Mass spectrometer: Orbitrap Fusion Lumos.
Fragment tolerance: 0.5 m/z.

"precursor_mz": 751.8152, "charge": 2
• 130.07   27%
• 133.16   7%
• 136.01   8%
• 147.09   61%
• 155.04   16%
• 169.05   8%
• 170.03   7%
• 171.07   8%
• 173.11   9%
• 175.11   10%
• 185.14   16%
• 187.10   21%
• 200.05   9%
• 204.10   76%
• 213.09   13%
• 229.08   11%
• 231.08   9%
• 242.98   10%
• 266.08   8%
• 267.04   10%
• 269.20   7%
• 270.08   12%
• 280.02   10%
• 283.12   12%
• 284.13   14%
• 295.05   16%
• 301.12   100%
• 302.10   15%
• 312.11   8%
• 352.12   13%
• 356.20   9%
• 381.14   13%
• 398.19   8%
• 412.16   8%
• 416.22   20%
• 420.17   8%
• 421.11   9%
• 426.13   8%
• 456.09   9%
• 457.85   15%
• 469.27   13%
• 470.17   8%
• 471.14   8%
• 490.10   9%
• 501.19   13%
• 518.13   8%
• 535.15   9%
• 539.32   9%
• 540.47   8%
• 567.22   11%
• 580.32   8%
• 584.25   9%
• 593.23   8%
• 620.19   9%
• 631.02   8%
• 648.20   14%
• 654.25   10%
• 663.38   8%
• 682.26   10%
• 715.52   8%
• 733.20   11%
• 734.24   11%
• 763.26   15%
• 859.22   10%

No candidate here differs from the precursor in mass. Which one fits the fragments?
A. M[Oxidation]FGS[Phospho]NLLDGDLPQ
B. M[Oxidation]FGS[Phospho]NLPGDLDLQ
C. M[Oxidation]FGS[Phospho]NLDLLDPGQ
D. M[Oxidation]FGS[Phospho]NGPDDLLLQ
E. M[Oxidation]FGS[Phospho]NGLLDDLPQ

C - M[Oxidation]FGS[Phospho]NLDLLDPGQ. Match counts for b and y ions: 4 for A, 3 for B, 6 for C, 3 for D and 3 for E.

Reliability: 0.99
Fragment matches:
- 130.07: y1-NH3
- 147.09: y1
- 187.10: y2-NH3
- 204.10: y2
- 267.04: a2
- 283.12: y3-H2O
- 284.13: y3-NH3
- 295.05: b2
- 301.12: y3
- 352.12: b3
- 398.19: y4-H2O
- 416.22: y4
- 421.11: b4-H3PO4
- 501.19: b4-H2O
- 535.15: b5-H3PO4
- 648.20: b6-H3PO4
- 763.26: b7-H3PO4